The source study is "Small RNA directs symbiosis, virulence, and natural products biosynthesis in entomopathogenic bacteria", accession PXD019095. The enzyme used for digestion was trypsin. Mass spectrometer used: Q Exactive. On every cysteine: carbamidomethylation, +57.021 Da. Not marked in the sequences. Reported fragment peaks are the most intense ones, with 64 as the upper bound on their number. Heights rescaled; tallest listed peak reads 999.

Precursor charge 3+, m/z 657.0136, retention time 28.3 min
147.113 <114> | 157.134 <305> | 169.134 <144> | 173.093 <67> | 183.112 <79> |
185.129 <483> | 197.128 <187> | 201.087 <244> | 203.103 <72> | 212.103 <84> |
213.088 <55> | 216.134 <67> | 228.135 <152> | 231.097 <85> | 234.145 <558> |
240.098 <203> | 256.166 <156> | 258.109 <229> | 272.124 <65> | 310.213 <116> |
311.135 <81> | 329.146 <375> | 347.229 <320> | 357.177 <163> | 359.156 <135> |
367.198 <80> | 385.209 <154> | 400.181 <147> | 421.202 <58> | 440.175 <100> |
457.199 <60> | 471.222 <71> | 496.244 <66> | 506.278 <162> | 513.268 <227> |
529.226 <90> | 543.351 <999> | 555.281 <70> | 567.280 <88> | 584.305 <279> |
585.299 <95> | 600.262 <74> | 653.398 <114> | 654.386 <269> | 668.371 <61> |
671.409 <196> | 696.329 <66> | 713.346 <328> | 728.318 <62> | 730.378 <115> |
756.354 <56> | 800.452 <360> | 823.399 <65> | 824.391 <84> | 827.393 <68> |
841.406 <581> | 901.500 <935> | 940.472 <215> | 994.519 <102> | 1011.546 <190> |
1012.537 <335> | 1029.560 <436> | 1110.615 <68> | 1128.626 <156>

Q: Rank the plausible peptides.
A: LAAEQAEQVQTEQPVISK
ID confidence: 0.99

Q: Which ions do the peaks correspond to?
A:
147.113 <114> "y1" | 157.134 <305> "a2" | 169.134 <144> "PV-CO internal" | 173.093 <67> "AE-CO internal" | 183.112 <79> "unassigned" |
185.129 <483> "b2" | 197.128 <187> "PV internal" | 201.087 <244> "AE internal" | 203.103 <72> "TE-CO internal" | 212.103 <84> "unassigned" |
213.088 <55> "TE-H2O internal" | 216.134 <67> "y2-H2O" | 228.135 <152> "QV internal" | 231.097 <85> "TE internal" | 234.145 <558> "y2" |
240.098 <203> "EQ-H2O internal" | 256.166 <156> "b3" | 258.109 <229> "EQ internal" | 272.124 <65> "AAE internal" | 310.213 <116> "PVI internal" |
311.135 <81> "AEQ-H2O internal" | 329.146 <375> "AEQ internal" | 347.229 <320> "y3" | 357.177 <163> "EQV internal" | 359.156 <135> "QTE internal" |
367.198 <80> "b4-H2O" | 385.209 <154> "b4" | 400.181 <147> "AAEQ internal" | 421.202 <58> "unassigned" | 440.175 <100> "unassigned" |
457.199 <60> "QAEQ internal" | 471.222 <71> "unassigned" | 496.244 <66> "b5-NH3" | 506.278 <162> "y9-H2O++" | 513.268 <227> "b5" |
529.226 <90> "unassigned" | 543.351 <999> "y5" | 555.281 <70> "unassigned" | 567.280 <88> "b6-NH3" | 584.305 <279> "b6" |
585.299 <95> "b6 13C" | 600.262 <74> "unassigned" | 653.398 <114> "y6-H2O" | 654.386 <269> "y6-NH3" | 668.371 <61> "unassigned" |
671.409 <196> "y6" | 696.329 <66> "unassigned" | 713.346 <328> "b7" | 728.318 <62> "unassigned" | 730.378 <115> "unassigned" |
756.354 <56> "unassigned" | 800.452 <360> "y7" | 823.399 <65> "b8-H2O" | 824.391 <84> "unassigned" | 827.393 <68> "unassigned" |
841.406 <581> "b8" | 901.500 <935> "y8" | 940.472 <215> "b9" | 994.519 <102> "unassigned" | 1011.546 <190> "y9-H2O" |
1012.537 <335> "y9-NH3" | 1029.560 <436> "y9" | 1110.615 <68> "y10-H2O" | 1128.626 <156> "y10"

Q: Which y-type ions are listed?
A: y1, y2, y3, y5, y6, y7, y8, y9 and y10.

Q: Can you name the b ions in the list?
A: b2, b3, b4, b5, b6, b7, b8 and b9.

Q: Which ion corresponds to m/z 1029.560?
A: The peak at m/z 1029.560 belongs to y9, i.e. the last 9 residues (QTEQPVISK), charge 1+.